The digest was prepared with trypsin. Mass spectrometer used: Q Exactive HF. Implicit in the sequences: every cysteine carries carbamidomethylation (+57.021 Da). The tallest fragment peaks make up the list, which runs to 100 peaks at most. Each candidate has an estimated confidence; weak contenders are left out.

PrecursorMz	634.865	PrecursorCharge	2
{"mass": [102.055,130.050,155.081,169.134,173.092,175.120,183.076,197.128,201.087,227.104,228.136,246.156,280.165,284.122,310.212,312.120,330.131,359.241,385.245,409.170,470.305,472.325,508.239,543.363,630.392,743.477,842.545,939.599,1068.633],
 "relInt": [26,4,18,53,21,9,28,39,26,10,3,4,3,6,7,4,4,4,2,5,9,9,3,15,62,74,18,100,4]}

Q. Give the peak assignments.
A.
a1	102.055
internal PV-CO	169.134
a2	173.092
y1	175.120
b2-H2O	183.076
internal PV	197.128
b2	201.087
internal EP	227.104
y2	246.156
internal PVI	310.212
b3-H2O	312.120
b3	330.131
y3	359.241
internal ISAL	385.245
b4-H2O	409.170
y9²⁺	470.305
y4	472.325
b5-H2O	508.239
y5	543.363
y6	630.392
y7	743.477
y8	842.545
y9	939.599
y10	1068.633

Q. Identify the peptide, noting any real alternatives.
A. EAEPVISALLAR
Confidence: very high
Other candidates: nothing close

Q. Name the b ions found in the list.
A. b2 and b3.

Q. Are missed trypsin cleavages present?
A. It has none.